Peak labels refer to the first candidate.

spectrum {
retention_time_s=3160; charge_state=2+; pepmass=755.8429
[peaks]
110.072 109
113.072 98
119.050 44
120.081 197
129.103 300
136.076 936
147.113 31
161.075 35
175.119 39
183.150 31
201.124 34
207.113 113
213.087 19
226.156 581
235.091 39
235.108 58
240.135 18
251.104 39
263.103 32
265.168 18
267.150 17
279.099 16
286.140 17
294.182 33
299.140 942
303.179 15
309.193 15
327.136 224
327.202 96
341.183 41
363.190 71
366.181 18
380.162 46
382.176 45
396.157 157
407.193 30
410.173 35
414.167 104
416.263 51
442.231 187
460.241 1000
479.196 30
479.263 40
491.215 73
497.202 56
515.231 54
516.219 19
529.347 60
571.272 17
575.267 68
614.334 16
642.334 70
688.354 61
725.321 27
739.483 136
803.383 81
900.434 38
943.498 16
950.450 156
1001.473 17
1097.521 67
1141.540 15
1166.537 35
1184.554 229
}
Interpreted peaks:
| m/z | ion |
|---|---|
| 235.091 | y2 +TD |
| 363.190 | y3 +K |
| 460.241 | y4 +P |
| 575.267 | y5 +D |
| 688.354 | y6 +L |
| 803.383 | y7 +D |
| 950.450 | y8 +F |
| 1097.521 | y9 +F |
| 1184.554 | y10 +S |
| 327.136 | b2 +YY |
| 414.167 | b3 +S |
| 442.231 | y4-H2O |
| 1166.537 | y10-H2O |
| 396.157 | b3-H2O |
| 299.140 | a2 |
| 207.113 | internal SF-CO |
| 213.087 | internal DP |
| 226.156 | internal PK |
| 235.108 | internal SF |
| 251.104 | internal YS |
| 263.103 | internal FD |
| 309.193 | internal PKT-H2O |
| 327.202 | internal PKT |
| 341.183 | internal DPK |
| 382.176 | internal SFF |
| 410.173 | internal FFD |
| 491.215 | internal FDLD |
| 497.202 | internal SFFD |
| 120.081 | Imm-F |
| 136.076 | Imm-Y |
Leading candidate: YYSFFDLDPKTD [0.99]
PTMs: none; Molecular formula: C72H95N13O23; Calculated mass: 1509.6664 Da; Precursor error: +3.2 ppm; Intensity explained: 79%; Precursor neutral mass: 1509.671 Da; Residues whose order the peaks leave open: T11-D12

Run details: The sample analysed here came from Homo sapiens. The data were collected using HCD fragmentation.